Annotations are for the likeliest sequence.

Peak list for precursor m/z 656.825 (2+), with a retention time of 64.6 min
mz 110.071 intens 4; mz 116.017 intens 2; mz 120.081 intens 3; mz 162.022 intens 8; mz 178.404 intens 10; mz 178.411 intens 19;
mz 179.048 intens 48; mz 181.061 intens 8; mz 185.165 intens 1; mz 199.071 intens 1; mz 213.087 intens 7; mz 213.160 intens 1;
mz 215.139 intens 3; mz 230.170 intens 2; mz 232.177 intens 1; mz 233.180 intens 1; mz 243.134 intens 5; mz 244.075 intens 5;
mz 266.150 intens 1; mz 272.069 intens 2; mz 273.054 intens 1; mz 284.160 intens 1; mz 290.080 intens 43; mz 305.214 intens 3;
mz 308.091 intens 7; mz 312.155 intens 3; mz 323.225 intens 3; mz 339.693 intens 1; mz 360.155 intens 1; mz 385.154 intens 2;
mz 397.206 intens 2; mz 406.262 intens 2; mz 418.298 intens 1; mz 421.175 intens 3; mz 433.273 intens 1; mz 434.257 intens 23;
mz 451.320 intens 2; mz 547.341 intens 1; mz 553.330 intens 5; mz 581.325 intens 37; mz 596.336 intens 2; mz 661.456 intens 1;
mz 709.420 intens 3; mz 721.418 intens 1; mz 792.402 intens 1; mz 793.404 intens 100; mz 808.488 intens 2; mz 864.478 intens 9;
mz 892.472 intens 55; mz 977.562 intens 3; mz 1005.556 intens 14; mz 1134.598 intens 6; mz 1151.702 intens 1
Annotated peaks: 179.048 -> y1, 308.091 -> y2, 421.175 -> y3, 434.257 -> b1, 581.325 -> b2, 793.404 -> b4, 892.472 -> b5, 1005.556 -> b6, 1134.598 -> b7, 290.080 -> y2-H2O, 406.262 -> a1, 553.330 -> a2, 864.478 -> a5, 977.562 -> a6, 185.165 -> int. VL-CO, 213.087 -> int. PD, 213.160 -> int. VL, 215.139 -> int. LE-CO, 243.134 -> int. LE, 312.155 -> int. PDV, 360.155 -> int. FPD, 120.081 -> F immonium, 305.214 -> intact tag
Top hit: (tmtpro)-EFPDVLEC(cam)
Reliability: firm
Lower-ranked matches: none in contention
Molecular formula: C52[13C]7H90N10[15N]2O19S
Calculated mass: 1311.6341 Da
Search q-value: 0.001
Precursor neutral mass: 1311.635 Da

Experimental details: The sample derives from Homo sapiens. Sample details: strain: HCT116; material: cell lysate; extract: soluble fraction after 48-58 °C heat gradient; multiplexed treatments: water control, O-acetyl-ADP-ribose, ADP-ribose, nicotinamide, NAD, AMP (1 mM each). Proteins were cut into peptides with trypsin. Spectra from Orbitrap Fusion Lumos, fragmentation method HCD.